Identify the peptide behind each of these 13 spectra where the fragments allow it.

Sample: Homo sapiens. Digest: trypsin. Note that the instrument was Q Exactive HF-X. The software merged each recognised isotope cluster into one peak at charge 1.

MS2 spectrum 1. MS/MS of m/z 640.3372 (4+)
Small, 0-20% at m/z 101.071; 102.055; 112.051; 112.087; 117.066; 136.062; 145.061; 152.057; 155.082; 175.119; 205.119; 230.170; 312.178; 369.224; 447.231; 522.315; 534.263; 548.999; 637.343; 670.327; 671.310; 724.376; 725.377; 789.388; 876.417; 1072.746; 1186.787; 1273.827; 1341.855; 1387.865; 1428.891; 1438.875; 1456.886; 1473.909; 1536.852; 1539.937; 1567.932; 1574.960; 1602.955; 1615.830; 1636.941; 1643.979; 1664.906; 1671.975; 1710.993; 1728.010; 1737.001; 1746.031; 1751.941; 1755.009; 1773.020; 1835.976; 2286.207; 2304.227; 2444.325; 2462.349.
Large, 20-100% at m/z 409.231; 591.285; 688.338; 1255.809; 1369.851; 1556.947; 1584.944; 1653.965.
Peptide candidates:
1) (+229.16)-K(+229.16)K(+229.16)QNSNS(+79.97)QSTPGSSGQR, 0.80
2) (+229.16)-K(+229.16)K(+229.16)QNS(+79.97)NSQSTPGSSGQR, 0.15
The site of the modification is ambiguous.
What each peak is (first sequence): y1 175.12, y4 447.23, y5 534.26, y6 591.29, y7 688.34, y8 789.39, y9 876.42, b3 1072.75, b4 1186.79, b5 1273.83, b6 1387.87, y7-H2O 670.33, y7-NH3 671.31, b5-H2O 1255.81, b6-H2O 1369.85, b7-H3PO4 1456.89, b7-H2O 1536.85, b8-H3PO4 1584.94, b8-H2O 1664.91, b9-H3PO4 1671.98, b9-H2O 1751.94, b10-H3PO4 1773.02, internal GS-CO 117.07, internal GS 145.06, internal PG 155.08, imm Q 101.07, imm R-NH3 112.09, whole tag 230.17

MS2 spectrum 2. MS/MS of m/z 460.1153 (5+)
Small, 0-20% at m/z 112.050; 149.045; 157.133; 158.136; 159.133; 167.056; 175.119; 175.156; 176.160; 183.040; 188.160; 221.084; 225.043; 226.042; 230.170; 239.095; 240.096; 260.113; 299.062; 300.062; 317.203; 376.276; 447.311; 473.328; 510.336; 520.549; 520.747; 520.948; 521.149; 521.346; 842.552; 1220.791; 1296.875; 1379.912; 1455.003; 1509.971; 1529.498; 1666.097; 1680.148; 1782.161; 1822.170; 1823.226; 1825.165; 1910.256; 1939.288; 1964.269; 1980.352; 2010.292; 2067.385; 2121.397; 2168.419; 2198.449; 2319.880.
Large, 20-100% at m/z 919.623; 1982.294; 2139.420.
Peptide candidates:
1) (+229.16)-SPAK(+229.16)PK(+229.16)AVK(+229.16)PK(+229.16), 0.90
Molecular formula: C93[13C]20H195N20[15N]5O23
Stretches of unproven order: P2-K4, P5-K9
What each peak is: y1 376.28, y2 473.33, y7 1455.00, y10 1980.35, b1 317.20, b4 842.55, whole tag 230.17

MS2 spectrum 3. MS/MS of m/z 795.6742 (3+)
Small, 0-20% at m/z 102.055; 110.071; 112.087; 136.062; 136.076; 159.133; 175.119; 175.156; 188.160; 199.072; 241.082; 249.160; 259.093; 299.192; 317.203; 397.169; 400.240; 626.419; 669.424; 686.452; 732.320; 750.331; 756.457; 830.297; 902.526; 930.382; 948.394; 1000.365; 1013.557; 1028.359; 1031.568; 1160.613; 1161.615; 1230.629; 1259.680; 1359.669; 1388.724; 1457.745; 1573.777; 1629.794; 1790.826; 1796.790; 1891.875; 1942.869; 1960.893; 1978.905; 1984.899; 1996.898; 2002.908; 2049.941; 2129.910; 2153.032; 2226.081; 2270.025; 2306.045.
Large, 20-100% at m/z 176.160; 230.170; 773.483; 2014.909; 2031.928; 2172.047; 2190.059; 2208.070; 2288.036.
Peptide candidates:
1) (+229.16)-S(+79.97)TC(+57.02)GDS(+79.97)EVEEESPGK(+229.16)R, 0.75
2) (+229.16)-ST(+79.97)C(+57.02)GDS(+79.97)EVEEESPGK(+229.16)R, 0.20
The site of the modification is ambiguous.
What each peak is (first sequence): y1 175.12, y4 686.45, y5 773.48, y6 902.53, y7 1031.57, y8 1160.61, y9 1259.68, y10 1388.72, b1 397.17, b5 830.30, y4-NH3 669.42, y5-NH3 756.46, y7-H2O 1013.56, y11-H3PO4 1457.75, y13-H3PO4 1629.79, b2-H3PO4 400.24, b5-H3PO4 732.32, b7-H3PO4 1028.36, imm E 102.06, imm R-NH3 112.09, whole tag 230.17, y8 iso1 1161.62

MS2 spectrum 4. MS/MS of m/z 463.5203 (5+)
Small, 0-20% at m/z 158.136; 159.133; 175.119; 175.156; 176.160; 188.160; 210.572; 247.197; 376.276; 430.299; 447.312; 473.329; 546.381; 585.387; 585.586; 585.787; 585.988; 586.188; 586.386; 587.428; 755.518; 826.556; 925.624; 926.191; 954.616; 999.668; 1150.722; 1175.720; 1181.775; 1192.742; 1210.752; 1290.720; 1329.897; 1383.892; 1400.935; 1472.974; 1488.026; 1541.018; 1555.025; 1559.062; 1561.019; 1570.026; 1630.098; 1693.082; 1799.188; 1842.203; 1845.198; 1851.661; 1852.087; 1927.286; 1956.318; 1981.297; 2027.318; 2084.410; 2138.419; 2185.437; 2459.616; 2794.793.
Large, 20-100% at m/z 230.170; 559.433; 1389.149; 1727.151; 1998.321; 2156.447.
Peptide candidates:
1) (+229.16)-K(+229.16)PAAAGVK(+229.16)K(+229.16)VAK(+229.16), 0.99
Molecular formula: C93[13C]20H198N21[15N]5O23
Stretches of unproven order: A5-G6, V7-K9
What each peak is: y1 376.28, y2 447.31, y3 546.38, y8 1488.03, y9 1559.06, y10 1630.10, y11 1727.15, b1 587.43, b3 755.52, b4 826.56, b6 954.62, b10-NH3(2+) 925.62, a1 559.43, whole tag 230.17

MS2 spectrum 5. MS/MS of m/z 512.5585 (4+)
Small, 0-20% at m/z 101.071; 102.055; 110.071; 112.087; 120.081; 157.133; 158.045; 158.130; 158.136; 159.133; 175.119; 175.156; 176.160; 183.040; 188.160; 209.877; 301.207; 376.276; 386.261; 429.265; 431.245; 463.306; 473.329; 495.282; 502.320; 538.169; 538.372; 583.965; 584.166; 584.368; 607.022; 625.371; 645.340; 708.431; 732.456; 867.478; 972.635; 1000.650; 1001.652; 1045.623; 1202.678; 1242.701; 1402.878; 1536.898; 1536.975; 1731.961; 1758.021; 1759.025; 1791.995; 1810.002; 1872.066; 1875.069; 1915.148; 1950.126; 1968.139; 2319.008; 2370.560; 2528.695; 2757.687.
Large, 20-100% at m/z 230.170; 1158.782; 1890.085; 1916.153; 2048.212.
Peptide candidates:
1) (+229.16)-AQSEAEK(+229.16)LAK(+229.16)ER, 0.90
Molecular formula: C80[13C]12H158N21[15N]3O27
Stretches of unproven order: S3-E4, A5-K7, A9-E11
What each peak is: y1 175.12, y4 732.46, y8 1402.88, b1 301.21, b2 429.27, b4 645.34, b7 1202.68, imm Q 101.07, imm E 102.06, imm R-NH3 112.09, whole tag 230.17

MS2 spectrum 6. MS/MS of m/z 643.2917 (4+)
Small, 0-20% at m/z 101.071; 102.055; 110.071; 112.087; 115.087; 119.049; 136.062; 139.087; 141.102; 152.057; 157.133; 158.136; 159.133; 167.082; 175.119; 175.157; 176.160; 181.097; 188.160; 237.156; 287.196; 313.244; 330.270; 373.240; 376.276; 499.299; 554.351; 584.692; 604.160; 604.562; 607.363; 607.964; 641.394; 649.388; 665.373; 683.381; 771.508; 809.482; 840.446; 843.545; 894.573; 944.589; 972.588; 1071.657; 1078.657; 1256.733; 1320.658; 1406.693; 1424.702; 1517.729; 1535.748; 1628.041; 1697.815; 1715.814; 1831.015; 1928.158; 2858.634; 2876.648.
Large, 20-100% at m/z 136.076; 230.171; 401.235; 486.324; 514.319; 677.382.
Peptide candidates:
1) (+229.16)-GNIYYQSYEHRS(+79.97)PS(+79.97)PNIR, 0.25
2) (+229.16)-GNIYYQSY(+79.97)EHRS(+79.97)PSPNIR, 0.25
3) (+229.16)-GNIYYQS(+79.97)YEHRS(+79.97)PSPNIR, 0.25
The site of the modification is ambiguous.
What each peak is (first sequence): y1 175.12, y4 499.30, b1 287.20, b2 401.24, b3 514.32, b4 677.38, b5 840.45, y6-H3PO4 665.37, a2 373.24, a3 486.32, a4 649.39, imm Q 101.07, imm E 102.06, imm H 110.07, imm R-NH3 112.09, imm Y 136.08, whole tag 230.17

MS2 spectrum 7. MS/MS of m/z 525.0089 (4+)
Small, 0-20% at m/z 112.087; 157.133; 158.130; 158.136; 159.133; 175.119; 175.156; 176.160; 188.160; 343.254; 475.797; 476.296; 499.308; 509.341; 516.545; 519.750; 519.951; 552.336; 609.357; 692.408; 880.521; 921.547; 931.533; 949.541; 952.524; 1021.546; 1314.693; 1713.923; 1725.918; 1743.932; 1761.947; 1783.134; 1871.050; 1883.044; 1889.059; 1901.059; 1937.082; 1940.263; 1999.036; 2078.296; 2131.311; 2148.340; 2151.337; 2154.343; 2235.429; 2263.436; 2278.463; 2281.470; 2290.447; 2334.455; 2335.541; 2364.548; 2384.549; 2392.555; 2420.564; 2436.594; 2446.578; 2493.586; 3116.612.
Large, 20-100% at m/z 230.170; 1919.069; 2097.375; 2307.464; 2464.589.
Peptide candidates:
1) (+229.16)-LS(+79.97)SAGPRS(+79.97)PYC(+57.02)K(+229.16)R, 0.50
2) (+229.16)-LSS(+79.97)AGPRS(+79.97)PYC(+57.02)K(+229.16)R, 0.40
The site of the modification is ambiguous.
What each peak is (first sequence): y1 175.12, y3 692.41, y5 952.52, b1 343.25, y6-H3PO4 1021.55, b3-H3PO4 499.31, b7-H3PO4 880.52, imm R-NH3 112.09, whole tag 230.17

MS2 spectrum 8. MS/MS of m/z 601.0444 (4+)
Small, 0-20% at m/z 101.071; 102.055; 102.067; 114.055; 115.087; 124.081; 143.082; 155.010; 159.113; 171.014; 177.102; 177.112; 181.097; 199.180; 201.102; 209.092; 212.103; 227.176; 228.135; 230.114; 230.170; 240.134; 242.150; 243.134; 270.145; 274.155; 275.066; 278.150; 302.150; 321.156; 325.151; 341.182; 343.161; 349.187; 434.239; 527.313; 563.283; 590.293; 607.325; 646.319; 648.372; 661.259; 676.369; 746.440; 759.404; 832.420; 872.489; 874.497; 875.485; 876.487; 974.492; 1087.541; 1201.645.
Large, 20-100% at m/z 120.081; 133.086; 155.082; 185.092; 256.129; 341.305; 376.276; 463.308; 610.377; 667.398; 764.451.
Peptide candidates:
1) (+42.01)-AAASVT(+79.97)PPGS(+79.97)LELLQPGFSK(+229.16), 0.80
2) (+42.01)-AAAS(+79.97)VT(+79.97)PPGSLELLQPGFSK(+229.16), 0.10
The site of the modification is ambiguous.
What each peak is (first sequence): y1 376.28, y2 463.31, y3 610.38, y4 667.40, y5 764.45, b1 114.06, b2 185.09, b3 256.13, b4 343.16, y5-H2O 746.44, y6-H2O 874.50, y6-NH3 875.49, b4-H2O 325.15, a3 228.14, internal AA-CO 115.09, internal AA 143.08, internal PG 155.08, internal LL-CO 199.18, internal AAS-H2O 212.10, internal LL 227.18, internal AAS 230.11, internal LQ 242.15, internal LE 243.13, internal PGF 302.15, internal PPGS(+79.97)LE 661.26, imm Q 101.07, imm E 102.06, imm F 120.08, whole tag 230.17, y6-NH3 iso1 876.49

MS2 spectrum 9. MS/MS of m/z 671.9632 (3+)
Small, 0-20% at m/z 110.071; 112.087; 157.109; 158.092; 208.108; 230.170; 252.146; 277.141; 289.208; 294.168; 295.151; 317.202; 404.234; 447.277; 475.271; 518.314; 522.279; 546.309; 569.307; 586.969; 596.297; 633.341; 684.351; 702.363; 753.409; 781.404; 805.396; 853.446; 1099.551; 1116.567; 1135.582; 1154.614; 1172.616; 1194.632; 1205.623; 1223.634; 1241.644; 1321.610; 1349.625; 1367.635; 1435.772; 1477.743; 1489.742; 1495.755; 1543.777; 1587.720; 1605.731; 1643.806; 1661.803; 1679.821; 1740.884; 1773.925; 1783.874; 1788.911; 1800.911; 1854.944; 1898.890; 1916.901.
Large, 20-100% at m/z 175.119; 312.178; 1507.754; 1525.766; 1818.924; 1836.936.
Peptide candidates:
1) (+229.16)-SSAASS(+79.97)PAAGRS(+79.97)PADHR, 0.98
Molecular formula: C72[13C]4H127N26[15N]O33P2
Stretches of unproven order: S6-D15
What each peak is: y1 175.12, y2 312.18, b1 317.20, b2 404.23, b3 475.27, b4 546.31, b5 633.34, y1-H2O 157.11, y1-NH3 158.09, y2-H2O 294.17, y2-NH3 295.15, y11-H3PO4 1116.57, b6-H3PO4 702.36, b11-H3PO4 1154.61, b12-H3PO4 1321.61, a1 289.21, a3 447.28, a4 518.31, imm H 110.07, imm R-NH3 112.09, whole tag 230.17

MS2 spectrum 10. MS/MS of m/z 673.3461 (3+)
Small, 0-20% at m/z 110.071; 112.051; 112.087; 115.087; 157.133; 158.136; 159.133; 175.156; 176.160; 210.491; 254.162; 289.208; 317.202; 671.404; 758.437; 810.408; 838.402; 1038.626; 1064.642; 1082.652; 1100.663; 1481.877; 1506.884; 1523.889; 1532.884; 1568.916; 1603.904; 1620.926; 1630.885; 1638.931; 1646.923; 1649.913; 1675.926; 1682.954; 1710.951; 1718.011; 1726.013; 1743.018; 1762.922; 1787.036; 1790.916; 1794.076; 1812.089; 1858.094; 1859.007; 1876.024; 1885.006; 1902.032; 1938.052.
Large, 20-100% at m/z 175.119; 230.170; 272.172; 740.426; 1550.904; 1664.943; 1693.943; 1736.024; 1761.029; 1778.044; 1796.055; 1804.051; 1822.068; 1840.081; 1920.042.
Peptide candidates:
1) (+229.16)-SPTRS(+79.97)PSVK(+229.16)TS(+79.97)PR, 0.90
Molecular formula: C74[13C]8H144N22[15N]2O30P2
Stretches of unproven order: P2-R4, P6-S11
What each peak is: y1 175.12, y2 272.17, b1 317.20, b4 671.40, b5 838.40, y2-H2O 254.16, y8-H3PO4 1082.65, b5-H3PO4 740.43, b10-H3PO4 1481.88, a1 289.21, a5 810.41, imm R-NH3 112.09, whole tag 230.17

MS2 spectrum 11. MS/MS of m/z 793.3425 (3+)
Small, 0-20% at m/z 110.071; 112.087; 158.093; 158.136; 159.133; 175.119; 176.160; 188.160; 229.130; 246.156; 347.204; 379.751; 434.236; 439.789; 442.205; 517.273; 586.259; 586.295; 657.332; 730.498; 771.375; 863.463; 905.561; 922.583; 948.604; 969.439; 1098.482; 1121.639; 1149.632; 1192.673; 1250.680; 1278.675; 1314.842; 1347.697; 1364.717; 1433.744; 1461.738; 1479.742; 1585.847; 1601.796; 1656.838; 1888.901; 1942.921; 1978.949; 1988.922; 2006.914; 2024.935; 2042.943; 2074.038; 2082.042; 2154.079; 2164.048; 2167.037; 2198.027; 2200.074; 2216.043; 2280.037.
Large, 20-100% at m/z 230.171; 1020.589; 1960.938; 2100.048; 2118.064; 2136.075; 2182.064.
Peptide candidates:
1) (+229.16)-GK(+229.16)NFDEES(+79.97)NAS(+79.97)M(+15.99)STAR, 0.95
Molecular formula: C85[13C]8H152N24[15N]2O40P2S
Stretches of unproven order: G1-N3, S8-M12
What each peak is: y1 175.12, y2 246.16, y3 347.20, y4 434.24, b3(2+) 379.75, b4 905.56, b5 1020.59, b6 1149.63, b7 1278.68, y1-NH3 158.09, y2-NH3 229.13, y5-CH4SO 517.27, b8-H3PO4 1347.70, b9-H3PO4 1461.74, a3 730.50, a6 1121.64, a7 1250.68, imm R-NH3 112.09, whole tag 230.17

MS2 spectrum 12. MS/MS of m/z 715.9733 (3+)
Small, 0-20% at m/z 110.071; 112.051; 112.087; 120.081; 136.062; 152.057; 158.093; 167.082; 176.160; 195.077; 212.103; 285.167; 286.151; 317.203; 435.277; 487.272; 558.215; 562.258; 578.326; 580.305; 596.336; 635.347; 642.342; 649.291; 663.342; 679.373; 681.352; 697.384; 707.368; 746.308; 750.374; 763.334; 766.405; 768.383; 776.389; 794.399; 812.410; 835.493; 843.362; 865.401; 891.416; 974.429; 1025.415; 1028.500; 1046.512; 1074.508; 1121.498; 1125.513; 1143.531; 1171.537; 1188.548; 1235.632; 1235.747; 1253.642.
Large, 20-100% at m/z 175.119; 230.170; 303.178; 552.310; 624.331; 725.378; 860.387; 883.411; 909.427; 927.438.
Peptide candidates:
1) (+229.16)-STSHT(+79.97)SDFNPNSGSDQR, 0.60
2) (+229.16)-STSHTS(+79.97)DFNPNSGSDQR, 0.20
3) (+229.16)-STS(+79.97)HTSDFNPNSGSDQR, 0.10
4) (+229.16)-ST(+79.97)SHTSDFNPNSGSDQR, 0.05
The site of the modification is ambiguous.
What each peak is (first sequence): y1 175.12, y2 303.18, y5 562.26, y6 649.29, y7 763.33, y8 860.39, y9 974.43, y10 1121.50, b1 317.20, b4 642.34, b7 1025.42, y1-NH3 158.09, y2-H2O 285.17, y2-NH3 286.15, y7-NH3 746.31, y8-NH3 843.36, b3-H2O 487.27, b4-H2O 624.33, b5-H3PO4 725.38, b6-H3PO4 812.41, b7-H3PO4 927.44, b8-H3PO4 1074.51, b9-H3PO4 1188.55, internal NP 212.10, internal PNSGSD 558.22, imm H 110.07, imm R-NH3 112.09, imm F 120.08, whole tag 230.17

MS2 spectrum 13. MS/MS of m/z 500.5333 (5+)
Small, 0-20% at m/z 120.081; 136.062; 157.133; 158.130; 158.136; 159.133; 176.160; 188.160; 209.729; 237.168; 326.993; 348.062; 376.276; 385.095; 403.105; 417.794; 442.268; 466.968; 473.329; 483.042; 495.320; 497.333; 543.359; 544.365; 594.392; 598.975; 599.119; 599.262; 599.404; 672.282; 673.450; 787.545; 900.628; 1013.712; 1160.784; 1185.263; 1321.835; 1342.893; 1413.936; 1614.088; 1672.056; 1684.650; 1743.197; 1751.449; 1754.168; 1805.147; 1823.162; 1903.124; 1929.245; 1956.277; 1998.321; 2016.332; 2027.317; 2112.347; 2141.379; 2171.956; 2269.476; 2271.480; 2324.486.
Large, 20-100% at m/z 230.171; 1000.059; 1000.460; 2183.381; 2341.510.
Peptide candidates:
1) (+229.16)-SK(+229.16)LILFPRK(+229.16)PSAPK(+229.16), 0.90
Molecular formula: C107[13C]16H208N24[15N]4O25
Stretches of unproven order: S1-L3, P7-R8, K9-S11
What each peak is: y1 376.28, y2 473.33, y2(2+) 237.17, y3 544.37, y6(2+) 543.36, b3 787.55, b4 900.63, b5 1013.71, b6 1160.78, b8 1413.94, y8-NH3 1321.84, b9-NH3 1754.17, imm F 120.08, whole tag 230.17